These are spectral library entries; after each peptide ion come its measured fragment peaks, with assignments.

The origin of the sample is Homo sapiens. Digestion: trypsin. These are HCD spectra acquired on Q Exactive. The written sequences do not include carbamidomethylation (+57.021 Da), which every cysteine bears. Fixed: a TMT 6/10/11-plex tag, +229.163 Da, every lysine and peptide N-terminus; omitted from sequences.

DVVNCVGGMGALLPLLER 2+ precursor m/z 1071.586
m/z: 120.08; ab: 4
m/z: 136.08; ab: 5
m/z: 138.05; ab: 6
m/z: 139.43; ab: 3
m/z: 139.91; ab: 3
m/z: 141.87; ab: 3
m/z: 150.50; ab: 3
m/z: 151.40; ab: 2
m/z: 155.99; ab: 3
m/z: 158.09; ab: 5; annotation: y1-NH3
m/z: 159.09; ab: 3
m/z: 175.12; ab: 41; annotation: y1
m/z: 183.15; ab: 8; annotation: LP-CO internal
m/z: 197.13; ab: 4
m/z: 204.09; ab: 4
m/z: 211.14; ab: 8; annotation: LP internal
m/z: 230.17; ab: 39; annotation: tag ion
m/z: 248.18; ab: 5
m/z: 262.10; ab: 3
m/z: 273.21; ab: 9
m/z: 289.90; ab: 3
m/z: 289.96; ab: 3
m/z: 297.92; ab: 4
m/z: 316.59; ab: 4
m/z: 324.23; ab: 5; annotation: LLP internal
m/z: 345.20; ab: 100; annotation: b1
m/z: 359.94; ab: 4
m/z: 376.27; ab: 5
m/z: 400.22; ab: 6; annotation: y3-NH3
m/z: 409.21; ab: 4
m/z: 416.27; ab: 41; annotation: a2
m/z: 422.12; ab: 5
m/z: 444.27; ab: 61; annotation: b2
m/z: 515.34; ab: 15; annotation: a3
m/z: 543.33; ab: 48; annotation: b3
m/z: 610.36; ab: 9; annotation: y5-NH3
m/z: 614.02; ab: 6
m/z: 627.38; ab: 40; annotation: y5
m/z: 657.38; ab: 39; annotation: b4
m/z: 711.86; ab: 5
m/z: 726.40; ab: 7
m/z: 789.41; ab: 16; annotation: a5
m/z: 817.41; ab: 32; annotation: b5
m/z: 853.55; ab: 6; annotation: y7
m/z: 916.48; ab: 17; annotation: b6
m/z: 1030.51; ab: 9; annotation: b8
m/z: 1034.46; ab: 6
m/z: 1063.07; ab: 6; annotation: precursor-NH3++
m/z: 1169.66; ab: 16; annotation: y11
m/z: 1214.53; ab: 6
m/z: 1218.58; ab: 8; annotation: b10
m/z: 1226.69; ab: 30; annotation: y12
m/z: 1261.62; ab: 6; annotation: a11
m/z: 1289.62; ab: 9; annotation: b11
m/z: 1290.61; ab: 10; annotation: b11 isotope
m/z: 1325.76; ab: 19; annotation: y13
m/z: 1402.69; ab: 9; annotation: b12
m/z: 1485.79; ab: 8; annotation: y14
m/z: 1599.82; ab: 34; annotation: y15
m/z: 1698.91; ab: 17; annotation: y16
m/z: 1798.97; ab: 9
m/z: 1985.03; ab: 22
m/z: 1988.03; ab: 17
ID confidence: confident, 99%